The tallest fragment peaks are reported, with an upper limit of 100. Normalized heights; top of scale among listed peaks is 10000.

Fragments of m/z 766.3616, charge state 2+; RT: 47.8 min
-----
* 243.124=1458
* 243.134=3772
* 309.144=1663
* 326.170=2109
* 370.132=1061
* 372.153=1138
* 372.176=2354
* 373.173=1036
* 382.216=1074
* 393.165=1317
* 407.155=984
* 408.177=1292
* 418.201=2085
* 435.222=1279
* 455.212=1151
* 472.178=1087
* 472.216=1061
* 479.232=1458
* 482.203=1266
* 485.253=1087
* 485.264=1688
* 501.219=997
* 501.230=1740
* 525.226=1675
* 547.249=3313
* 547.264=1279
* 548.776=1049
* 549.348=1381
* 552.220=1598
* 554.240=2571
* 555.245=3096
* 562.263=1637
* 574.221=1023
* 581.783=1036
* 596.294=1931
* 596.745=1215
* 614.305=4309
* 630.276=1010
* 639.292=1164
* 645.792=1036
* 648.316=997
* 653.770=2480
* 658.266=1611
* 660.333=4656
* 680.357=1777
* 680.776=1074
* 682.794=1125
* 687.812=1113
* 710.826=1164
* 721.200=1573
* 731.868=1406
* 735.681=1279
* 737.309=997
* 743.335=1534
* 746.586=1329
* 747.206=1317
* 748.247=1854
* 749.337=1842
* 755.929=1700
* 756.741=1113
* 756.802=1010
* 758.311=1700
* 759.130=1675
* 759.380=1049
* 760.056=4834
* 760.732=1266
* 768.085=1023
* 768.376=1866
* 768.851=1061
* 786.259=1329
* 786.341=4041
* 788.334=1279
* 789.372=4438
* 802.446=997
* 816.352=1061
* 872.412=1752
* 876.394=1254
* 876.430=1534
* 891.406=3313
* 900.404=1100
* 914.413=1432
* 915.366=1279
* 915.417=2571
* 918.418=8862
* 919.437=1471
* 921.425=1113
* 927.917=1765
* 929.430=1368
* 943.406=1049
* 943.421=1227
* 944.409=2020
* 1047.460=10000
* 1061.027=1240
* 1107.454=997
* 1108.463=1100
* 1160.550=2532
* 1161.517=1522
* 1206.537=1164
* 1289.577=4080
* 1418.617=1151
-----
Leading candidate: IEELEEELENER (0.99)
Modifications: none
Molecular formula: C63H102N16O28
Calculated mass: 1530.7049 Da
Precursor error: +2.4 ppm
Matched intensity: 32%
Cleavages seen: 9 of 11
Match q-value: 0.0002
Identified fragments:
b2 243.134
b3 372.176
y3 418.201
b4 485.264
EELE internal 501.219
y4 547.249
b5-H2O 596.294
b5 614.305
y5 660.333
b6 743.335
y6 789.372
y7-H2O 900.404
y7 918.418
y8 1047.460
y9 1160.550
y10 1289.577
y11 1418.617

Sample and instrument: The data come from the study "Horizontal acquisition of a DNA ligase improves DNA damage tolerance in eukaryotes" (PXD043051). Organism of origin: Adineta vaga. The peptides result from digestion with trypsin. Measurements were performed with timsTOF Pro as the instrument.